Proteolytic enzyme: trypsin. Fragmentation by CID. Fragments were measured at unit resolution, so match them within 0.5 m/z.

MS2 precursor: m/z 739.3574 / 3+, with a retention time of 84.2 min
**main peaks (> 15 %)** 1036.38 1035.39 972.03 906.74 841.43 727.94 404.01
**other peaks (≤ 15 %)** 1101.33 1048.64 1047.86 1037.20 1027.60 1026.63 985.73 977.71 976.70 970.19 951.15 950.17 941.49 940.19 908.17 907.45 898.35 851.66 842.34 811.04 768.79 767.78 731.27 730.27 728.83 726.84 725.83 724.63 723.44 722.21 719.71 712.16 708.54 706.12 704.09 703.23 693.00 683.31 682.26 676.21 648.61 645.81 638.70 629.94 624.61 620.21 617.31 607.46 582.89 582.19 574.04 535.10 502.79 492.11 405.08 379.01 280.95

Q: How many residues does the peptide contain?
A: Number of residues: 19.

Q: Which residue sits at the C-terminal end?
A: Lysine [K].

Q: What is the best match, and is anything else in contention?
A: RATGQEYDELLEEFMSAVK, 99%

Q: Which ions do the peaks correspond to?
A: {"1035.39": "b18++", "841.43": "b14++", "404.01": "b7++ or y4", "648.61": "y11++", "638.70": "b11++", "767.78": "b13++", "941.49": "b16-H2O++", "582.19": "b10++", "706.12": "y12++", "682.26": "y6"}

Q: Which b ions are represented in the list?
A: b10, b11, b13, b14 and b18.

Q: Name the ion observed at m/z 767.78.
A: m/z 767.78 represents b13++, namely the first 13 residues (RATGQEYDELLEE), charge 2+.